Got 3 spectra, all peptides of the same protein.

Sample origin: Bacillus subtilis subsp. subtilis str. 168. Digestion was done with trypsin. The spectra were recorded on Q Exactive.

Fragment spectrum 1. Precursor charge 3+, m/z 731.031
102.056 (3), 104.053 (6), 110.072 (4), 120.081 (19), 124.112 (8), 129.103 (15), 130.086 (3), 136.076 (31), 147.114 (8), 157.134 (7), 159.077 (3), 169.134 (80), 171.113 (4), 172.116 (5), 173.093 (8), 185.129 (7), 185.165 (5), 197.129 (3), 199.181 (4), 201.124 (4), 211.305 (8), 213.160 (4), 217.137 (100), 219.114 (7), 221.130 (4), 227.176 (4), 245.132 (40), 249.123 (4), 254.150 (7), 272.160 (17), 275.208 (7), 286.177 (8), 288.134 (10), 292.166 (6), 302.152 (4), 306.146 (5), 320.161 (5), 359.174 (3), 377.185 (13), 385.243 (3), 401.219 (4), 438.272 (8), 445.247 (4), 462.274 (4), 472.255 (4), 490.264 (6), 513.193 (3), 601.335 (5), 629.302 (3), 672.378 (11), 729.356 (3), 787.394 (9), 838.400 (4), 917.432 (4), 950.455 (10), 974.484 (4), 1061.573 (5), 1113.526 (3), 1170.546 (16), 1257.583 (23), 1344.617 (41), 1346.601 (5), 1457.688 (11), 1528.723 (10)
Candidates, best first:
#1 IMLGTFALSSGYYDAYYKK (99%)
Ion assignments: 104.05 (M immonium) | 120.08 (F immonium) | 129.10 (y1-H2O) | 130.09 (y1-NH3) | 136.08 (Y immonium) | 147.11 (y1) | 157.13 (int AL-CO) | 159.08 (int GT) | 171.11 (int LG) | 185.13 (int AL) | 201.12 (int LS) | 217.14 (a2) | 219.11 (int FA) | 221.13 (int TF-CO) | 245.13 (b2) | 249.12 (int TF) | 254.15 (int LGT-H2O) | 272.16 (int LGT) | 275.21 (y2) | 288.13 (int GTF-H2O) | 292.17 (int YK) | 302.15 (int MLG) | 306.15 (int GTF) | 320.16 (int TFA) | 377.19 (int GTFA) | 438.27 (y3) | 601.34 (y4) | 629.30 (y10 2+) | 672.38 (y5) | 729.36 (y12 2+) | 787.39 (y6) | 838.40 (y14 2+) | 917.43 (y16 2+) | 950.46 (y7) | 1113.53 (y8) | 1170.55 (y9) | 1257.58 (y10) | 1344.62 (y11) | 1457.69 (y12) | 1528.72 (y13)

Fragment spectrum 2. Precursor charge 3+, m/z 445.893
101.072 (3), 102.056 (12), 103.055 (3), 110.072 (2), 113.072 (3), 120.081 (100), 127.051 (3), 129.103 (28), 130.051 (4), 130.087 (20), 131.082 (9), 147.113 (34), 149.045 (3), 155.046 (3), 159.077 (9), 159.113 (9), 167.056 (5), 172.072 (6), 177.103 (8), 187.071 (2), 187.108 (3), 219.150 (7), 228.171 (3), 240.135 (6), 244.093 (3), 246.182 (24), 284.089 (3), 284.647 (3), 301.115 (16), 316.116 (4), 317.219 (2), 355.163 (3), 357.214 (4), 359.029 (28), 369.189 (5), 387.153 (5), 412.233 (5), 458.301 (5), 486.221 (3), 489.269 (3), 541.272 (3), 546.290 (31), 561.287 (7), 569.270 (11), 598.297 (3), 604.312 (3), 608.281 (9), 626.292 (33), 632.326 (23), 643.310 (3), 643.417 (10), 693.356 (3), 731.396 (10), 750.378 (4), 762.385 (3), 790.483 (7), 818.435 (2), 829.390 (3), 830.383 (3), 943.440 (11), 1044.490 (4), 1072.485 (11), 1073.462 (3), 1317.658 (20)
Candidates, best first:
#1 QTRAEGFGNEVK (99%)
Ion assignments: 101.07 (a1) | 102.06 (E immonium) | 120.08 (F immonium) | 129.10 (y1-H2O) | 130.09 (y1-NH3) | 147.11 (y1) | 159.08 (int EG-CO) | 172.07 (int GN) | 187.07 (int EG) | 228.17 (y2-H2O) | 244.09 (int NE) | 246.18 (y2) | 284.65 (b5-H2O 2+) | 301.12 (int GNE) | 357.21 (y3-H2O) | 369.19 (b3-NH3) | 489.27 (y4) | 546.29 (y5) | 569.27 (b5-NH3) | 604.31 (y11 2+) | 626.29 (b6-NH3) | 643.31 (b6) | 693.36 (y6) | 750.38 (y7) | 829.39 (b8-H2O) | 830.38 (b8-NH3) | 943.44 (b9-H2O) | 1072.49 (b10-H2O) | 1073.46 (b10-NH3)

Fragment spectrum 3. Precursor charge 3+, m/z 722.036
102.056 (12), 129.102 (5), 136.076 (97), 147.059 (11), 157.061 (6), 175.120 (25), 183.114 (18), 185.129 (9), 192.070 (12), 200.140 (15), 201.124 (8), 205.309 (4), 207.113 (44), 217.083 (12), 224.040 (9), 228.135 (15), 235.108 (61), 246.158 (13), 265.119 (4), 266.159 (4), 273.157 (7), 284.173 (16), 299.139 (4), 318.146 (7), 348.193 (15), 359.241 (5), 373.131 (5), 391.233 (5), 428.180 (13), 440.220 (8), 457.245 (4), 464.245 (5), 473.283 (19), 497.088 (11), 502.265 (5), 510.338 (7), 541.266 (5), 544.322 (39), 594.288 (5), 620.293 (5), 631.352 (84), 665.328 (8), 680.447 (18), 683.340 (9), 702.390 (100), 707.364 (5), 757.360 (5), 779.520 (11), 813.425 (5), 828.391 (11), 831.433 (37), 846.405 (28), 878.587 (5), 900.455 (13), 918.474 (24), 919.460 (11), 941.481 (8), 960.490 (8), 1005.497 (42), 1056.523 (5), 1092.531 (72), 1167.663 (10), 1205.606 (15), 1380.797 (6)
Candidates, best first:
#1 YALATYYLLSSSEASANLAR (99%)
Ion assignments: 102.06 (E immonium) | 136.08 (Y immonium) | 175.12 (y1) | 183.11 (int LS-H2O) | 185.13 (int AL) | 200.14 (int NL-CO) | 201.12 (int LS) | 207.11 (a2) | 217.08 (int SE) | 228.14 (int NL) | 235.11 (b2) | 246.16 (y2) | 265.12 (int TY) | 348.19 (b3) | 359.24 (y3) | 428.18 (int TYY) | 440.22 (int YYL) | 473.28 (y4) | 502.27 (b5-H2O) | 541.27 (int TYYL) | 544.32 (y5) | 631.35 (y6) | 665.33 (b6-H2O) | 683.34 (b6) | 702.39 (y7) | 813.43 (y8-H2O) | 828.39 (b7-H2O) | 831.43 (y8) | 846.41 (b7) | 900.46 (y9-H2O) | 918.47 (y9) | 941.48 (b8-H2O) | 1005.50 (y10) | 1092.53 (y11) | 1205.61 (y12)

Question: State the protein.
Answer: Glutamyl-tRNA(Gln) amidotransferase subunit A (gatA, O06491).

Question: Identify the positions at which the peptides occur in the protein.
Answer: YALATYYLLSSSEASANLAR (304-323), QTRAEGFGNEVK (345-356), IMLGTFALSSGYYDAYYKK (359-377).

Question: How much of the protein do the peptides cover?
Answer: 11% of the protein: 51 of 485 residues.